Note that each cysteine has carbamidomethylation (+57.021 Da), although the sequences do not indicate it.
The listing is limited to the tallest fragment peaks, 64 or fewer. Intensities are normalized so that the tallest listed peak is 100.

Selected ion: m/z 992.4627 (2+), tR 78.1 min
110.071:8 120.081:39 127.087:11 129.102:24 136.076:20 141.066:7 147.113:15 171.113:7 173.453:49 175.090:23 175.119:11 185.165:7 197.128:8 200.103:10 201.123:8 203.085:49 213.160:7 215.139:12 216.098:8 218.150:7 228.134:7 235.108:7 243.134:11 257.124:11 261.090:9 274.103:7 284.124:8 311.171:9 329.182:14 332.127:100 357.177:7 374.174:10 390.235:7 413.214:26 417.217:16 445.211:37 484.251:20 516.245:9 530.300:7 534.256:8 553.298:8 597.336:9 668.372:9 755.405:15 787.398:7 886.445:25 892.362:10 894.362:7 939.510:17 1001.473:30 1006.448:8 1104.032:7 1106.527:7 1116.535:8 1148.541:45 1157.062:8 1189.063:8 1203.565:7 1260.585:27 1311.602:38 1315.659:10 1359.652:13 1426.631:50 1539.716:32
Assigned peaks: 147.113 y1 +K; 413.214 y3 +HE; 484.251 y4 +A; 597.336 y5 +L; 668.372 y6 +A; 755.405 y7 +S; 886.445 y8 +M; 1001.473 y9 +D; 1148.541 y10 +F; 1311.602 y11 +Y; 1426.631 y12 +D; 1539.716 y13 +L; 203.085 b2 +AM; 332.127 b3 +E; 445.211 b4 +I; 129.102 y1-H2O; 175.090 a2; 417.217 a4; 215.139 internal EI-CO; 243.134 internal EI; 261.090 internal ME; 374.174 internal MEI; 110.071 imm. H; 120.081 imm. F; 136.076 imm. Y
Peptide: AMEILDYFDMSALAHEK 0.99
Modifications: none | Calculated mass: 1982.9118 Da | Intensity explained: 63% | Bond coverage: 14 of 16 | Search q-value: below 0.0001 | Protein: Amino acid ABC transporter, ATP-binding protein LivG-like (SMUL_0642, A0AA86ALP4) | Residues: 131-147 | Order taken from the database: A1-M2, H15-E16

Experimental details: The study's record names Sulfurospirillum multivorans and Sulfurospirillum cavolei NBRC 109482. Experimental condition: material: cells; extract: crude extract, short SDS gel cleanup. Protease for the digest: trypsin. Tandem mass spectra were obtained on Orbitrap Fusion by means of HCD fragmentation.